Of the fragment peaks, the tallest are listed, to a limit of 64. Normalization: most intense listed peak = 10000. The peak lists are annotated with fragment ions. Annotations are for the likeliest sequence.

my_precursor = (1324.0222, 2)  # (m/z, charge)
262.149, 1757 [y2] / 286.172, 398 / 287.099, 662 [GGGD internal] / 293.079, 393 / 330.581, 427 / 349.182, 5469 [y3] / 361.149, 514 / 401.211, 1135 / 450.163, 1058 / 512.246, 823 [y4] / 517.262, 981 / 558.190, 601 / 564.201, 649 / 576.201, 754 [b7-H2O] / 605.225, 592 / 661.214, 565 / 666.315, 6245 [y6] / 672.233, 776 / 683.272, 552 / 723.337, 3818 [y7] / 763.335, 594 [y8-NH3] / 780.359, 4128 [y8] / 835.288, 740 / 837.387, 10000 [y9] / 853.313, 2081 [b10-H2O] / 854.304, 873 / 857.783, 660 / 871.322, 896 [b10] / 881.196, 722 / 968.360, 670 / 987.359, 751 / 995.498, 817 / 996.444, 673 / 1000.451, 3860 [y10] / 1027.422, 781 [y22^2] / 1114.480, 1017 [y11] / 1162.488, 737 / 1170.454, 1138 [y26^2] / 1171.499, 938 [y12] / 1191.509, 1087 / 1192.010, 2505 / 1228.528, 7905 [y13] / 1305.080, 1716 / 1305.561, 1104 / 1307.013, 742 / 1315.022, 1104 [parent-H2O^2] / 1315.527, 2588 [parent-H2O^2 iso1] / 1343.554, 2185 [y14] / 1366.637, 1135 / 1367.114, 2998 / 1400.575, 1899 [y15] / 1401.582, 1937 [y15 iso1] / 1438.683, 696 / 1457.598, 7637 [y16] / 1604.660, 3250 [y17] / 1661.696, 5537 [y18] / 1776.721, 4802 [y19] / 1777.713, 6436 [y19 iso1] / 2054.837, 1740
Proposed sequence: GSYGGGDGGYN[+0.9840]GFGGDGGNYGGGPGYSSR (high)
Molecular formula: C111H147N33O44
Mass error: +0.7 ppm
Explained intensity: 76%
From protein: Heterogeneous nuclear ribonucleoprotein A3 (HNRNPA3, P51991)
Organism: Homo sapiens
Order not fixed by the main ion series: G1-Y3, G4-D7, G8-Y10, P24-G25, S28-R29

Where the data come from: Biological source: Homo sapiens. Experimental condition: strain: K562; treatment: none (nuclear proteome); extract: nuclear extract, FASP digest; method: label-free, SAX fractionation; fraction: SAX pH 3. The proteins had been digested by trypsin. The peptide ions were fragmented by HCD.